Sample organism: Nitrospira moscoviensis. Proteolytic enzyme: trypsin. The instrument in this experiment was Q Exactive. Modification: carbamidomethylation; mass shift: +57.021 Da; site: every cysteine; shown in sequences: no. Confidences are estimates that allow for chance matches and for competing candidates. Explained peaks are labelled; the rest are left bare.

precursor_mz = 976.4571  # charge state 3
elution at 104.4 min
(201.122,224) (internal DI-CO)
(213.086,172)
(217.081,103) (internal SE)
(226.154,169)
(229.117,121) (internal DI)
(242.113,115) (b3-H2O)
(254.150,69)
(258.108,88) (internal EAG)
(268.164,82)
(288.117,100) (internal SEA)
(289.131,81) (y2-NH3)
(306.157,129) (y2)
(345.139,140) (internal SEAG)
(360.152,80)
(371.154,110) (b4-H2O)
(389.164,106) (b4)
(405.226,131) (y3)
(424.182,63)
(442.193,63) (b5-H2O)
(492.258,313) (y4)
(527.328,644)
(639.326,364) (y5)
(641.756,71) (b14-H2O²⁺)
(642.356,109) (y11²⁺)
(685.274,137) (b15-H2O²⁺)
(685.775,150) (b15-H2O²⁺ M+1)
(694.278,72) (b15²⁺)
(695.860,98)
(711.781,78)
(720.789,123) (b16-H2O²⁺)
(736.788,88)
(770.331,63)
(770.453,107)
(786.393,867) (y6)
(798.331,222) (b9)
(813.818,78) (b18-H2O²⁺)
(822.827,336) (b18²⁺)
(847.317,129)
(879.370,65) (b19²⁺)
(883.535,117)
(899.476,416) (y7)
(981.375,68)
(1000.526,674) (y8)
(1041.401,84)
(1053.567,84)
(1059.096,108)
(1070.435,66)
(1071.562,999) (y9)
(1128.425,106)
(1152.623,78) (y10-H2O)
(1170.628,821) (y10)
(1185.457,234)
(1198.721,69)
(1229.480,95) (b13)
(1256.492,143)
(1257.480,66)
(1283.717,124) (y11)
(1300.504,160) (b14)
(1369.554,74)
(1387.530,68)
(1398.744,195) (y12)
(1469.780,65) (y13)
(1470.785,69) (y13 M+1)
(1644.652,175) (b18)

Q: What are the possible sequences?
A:
* ATSEAGSGHPSSCASAADIVATLFFSVMR | 0.99

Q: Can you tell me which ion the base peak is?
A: The ion y9 accounts for m/z 1071.562: the last 9 residues (ATLFFSVMR), charge 1+.

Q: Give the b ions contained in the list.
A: b4, b9, b13, b14, b15, b18 and b19.

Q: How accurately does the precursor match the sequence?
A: Calculated m/z 976.4603 implies an error of -3.2 ppm.